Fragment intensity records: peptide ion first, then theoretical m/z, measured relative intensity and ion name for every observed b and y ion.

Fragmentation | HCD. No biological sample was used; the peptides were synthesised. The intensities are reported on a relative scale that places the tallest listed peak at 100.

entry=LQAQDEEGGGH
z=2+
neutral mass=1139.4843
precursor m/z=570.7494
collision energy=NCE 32
156.0768|21 [y1],
213.0982|7 [y2],
242.1499|62 [b2],
270.1197|6 [y3],
313.1870|12 [b3],
327.1411|23 [y4],
414.6596|2 [y8++],
456.1837|11 [y5],
514.2074|5 [y10++],
585.2263|10 [y6],
700.2533|26 [y7],
828.3118|10 [y8],
899.3489|100 [y9]

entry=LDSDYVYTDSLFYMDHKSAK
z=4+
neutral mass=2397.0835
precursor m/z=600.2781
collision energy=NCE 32
147.1128|25 [y1],
218.1499|18 [y2],
229.1183|47 [b2],
285.6715|7 [y5++],
305.1819|41 [y3],
316.1503|22 [b3],
408.7053|7 [y7++],
431.1772|45 [b4],
433.2769|20 [y4],
481.2309|7 [y12+++],
490.2369|24 [y8++],
563.7711|58 [y9++],
570.3358|58 [y5],
594.2406|76 [b5],
620.3132|28 [y10++],
663.8292|63 [y11++],
685.3628|36 [y6],
693.3090|58 [b6],
721.3427|79 [y12++],
762.3404|3 [y19+++],
771.8665|100 [y13++],
816.4033|66 [y7],
853.3981|62 [y14++],
856.3723|8 [b7],
902.9324|5 [y15++],
979.4666|89 [y8],
984.4641|3 [y16++],
1126.5350|66 [y9],
1239.6190|8 [y10],
1326.6511|9 [y11]

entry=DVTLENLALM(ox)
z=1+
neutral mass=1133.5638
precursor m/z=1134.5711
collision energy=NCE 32
166.0532|48 [y1],
215.1026|16 [b2],
279.1373|66 [y2],
316.1503|66 [b3],
350.1744|24 [y3],
429.2344|34 [b4],
463.2585|23 [y4],
558.2770|45 [b5],
577.3014|6 [y5],
672.3199|32 [b6],
785.4039|100 [b7],
856.4411|27 [b8]

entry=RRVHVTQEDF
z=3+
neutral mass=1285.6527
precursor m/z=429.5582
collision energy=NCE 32
166.0863|47 [y1],
275.1721|9 [b4++],
281.1132|11 [y2],
313.2095|1 [b2],
324.7063|9 [b5++],
375.2301|20 [b6++],
439.2594|49 [b7++],
503.7807|42 [b8++],
549.3369|2 [b4],
561.2941|100 [b9++]

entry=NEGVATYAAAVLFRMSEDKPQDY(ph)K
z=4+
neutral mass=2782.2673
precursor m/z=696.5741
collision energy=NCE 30
147.1128|6 [y1],
244.0928|100 [b2],
301.1143|69 [b3],
390.1425|38 [y2],
400.1827|27 [b4],
429.6915|10 [y6++],
659.9762|9 [y16+++],
683.6552|10 [y17+++],
730.2808|25 [y5],
738.0096|52 [y18+++],
771.6922|25 [y19+++],
795.3713|56 [y20+++],
812.3473|23 [y12++],
828.3940|11 [y21+++],
847.4012|17 [y22+++],
868.8893|38 [y13++],
918.4235|29 [y14++],
953.9421|53 [y15++],
989.4606|85 [y16++],
1024.9792|77 [y17++],
1106.5109|50 [y18++],
1157.0347|13 [y19++],
1192.5532|24 [y20++]

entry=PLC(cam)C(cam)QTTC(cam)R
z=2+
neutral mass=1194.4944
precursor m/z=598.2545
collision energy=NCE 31
175.1190|13 [y1],
211.1441|28 [b2],
335.1496|6 [y2],
371.1747|27 [b3],
493.1861|31 [y7++],
531.2054|5 [b4],
537.2449|17 [y4],
549.7281|7 [y8++],
665.3035|15 [y5],
825.3342|53 [y6],
985.3648|100 [y7],
1098.4489|31 [y8]

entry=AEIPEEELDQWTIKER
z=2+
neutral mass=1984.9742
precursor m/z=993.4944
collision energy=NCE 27
175.1190|3 [y1],
201.0870|9 [b2],
304.1616|4 [y2],
314.1711|3 [b3],
432.2565|5 [y3],
646.3882|5 [y5],
669.3090|2 [b6],
723.8648|5 [y11++],
832.4676|4 [y6],
836.9125|100 [y13++],
893.4545|15 [y14++],
960.5261|8 [y7],
1075.5531|6 [y8],
1188.6372|5 [y9],
1317.6797|4 [y10],
1446.7223|3 [y11],
1575.7649|4 [y12],
1672.8177|17 [y13]

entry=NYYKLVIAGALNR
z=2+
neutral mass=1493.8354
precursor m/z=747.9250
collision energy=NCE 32
175.1190|15 [y1],
278.1135|43 [b2],
289.1619|4 [y2],
441.1768|45 [b3],
473.2831|3 [y4],
527.8402|13 [y10++],
530.3045|28 [y5],
569.2719|7 [b4],
601.3416|47 [y6],
609.3719|9 [y11++],
682.3559|24 [b5],
690.9036|3 [y12++],
714.4257|76 [y7],
781.4243|14 [b6],
813.4941|89 [y8],
894.5084|3 [b7],
926.5782|100 [y9],
1054.6731|46 [y10],
1217.7365|23 [y11]

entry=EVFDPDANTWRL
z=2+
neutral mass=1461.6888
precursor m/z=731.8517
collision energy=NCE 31
132.1019|2 [y1],
229.1183|23 [b2],
288.2030|3 [y2],
376.1867|2 [b3],
474.2823|5 [y3],
486.7485|29 [y8++],
491.2137|1 [b4],
544.2620|2 [y9++],
575.3300|6 [y4],
689.3729|8 [y5],
760.4100|28 [y6],
875.4370|13 [y7],
972.4897|100 [y8],
1087.5167|18 [y9],
1234.5851|17 [y10],
1331.6014|1 [b11]